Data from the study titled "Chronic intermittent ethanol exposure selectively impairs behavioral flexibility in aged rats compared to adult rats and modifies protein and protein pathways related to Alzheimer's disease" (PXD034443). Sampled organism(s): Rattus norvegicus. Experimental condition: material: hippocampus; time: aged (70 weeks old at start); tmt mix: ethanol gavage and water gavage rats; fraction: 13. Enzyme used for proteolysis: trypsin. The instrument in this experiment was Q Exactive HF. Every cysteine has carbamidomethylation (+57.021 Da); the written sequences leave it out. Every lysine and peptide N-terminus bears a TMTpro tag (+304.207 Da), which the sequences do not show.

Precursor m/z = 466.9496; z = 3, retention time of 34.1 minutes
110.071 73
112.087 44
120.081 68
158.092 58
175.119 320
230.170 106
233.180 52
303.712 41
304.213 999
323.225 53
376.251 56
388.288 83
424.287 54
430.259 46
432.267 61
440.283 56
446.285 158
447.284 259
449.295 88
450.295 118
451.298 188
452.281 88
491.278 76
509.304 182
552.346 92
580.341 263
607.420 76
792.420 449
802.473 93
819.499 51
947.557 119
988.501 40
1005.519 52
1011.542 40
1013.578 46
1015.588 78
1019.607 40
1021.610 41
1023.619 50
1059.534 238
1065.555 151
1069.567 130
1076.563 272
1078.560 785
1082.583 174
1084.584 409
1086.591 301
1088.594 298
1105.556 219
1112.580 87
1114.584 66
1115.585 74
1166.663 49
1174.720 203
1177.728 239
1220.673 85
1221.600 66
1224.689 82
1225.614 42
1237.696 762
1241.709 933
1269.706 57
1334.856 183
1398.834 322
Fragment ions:
175.119: y1 +R
607.420: y2 +K
304.213: y2^2
819.499: y4 +PD
947.557: y6 +GA
452.281: b1 +F
509.304: b2 +G
580.341: b3 +A
792.420: b5 +PD
158.092: y1-17
802.473: y4-17
424.287: a1
552.346: a3
1398.834: prec
112.087: imm. R-17
120.081: imm. F
Sequences that fit:
1. FGAPDKR (confidence 0.90)
Chemical formula: C51[13C]14H105N13[15N]4O16
Bond coverage: 5 of 6
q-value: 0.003
Measured neutral mass: 1397.827 Da
Stretches of unproven order: P4-D5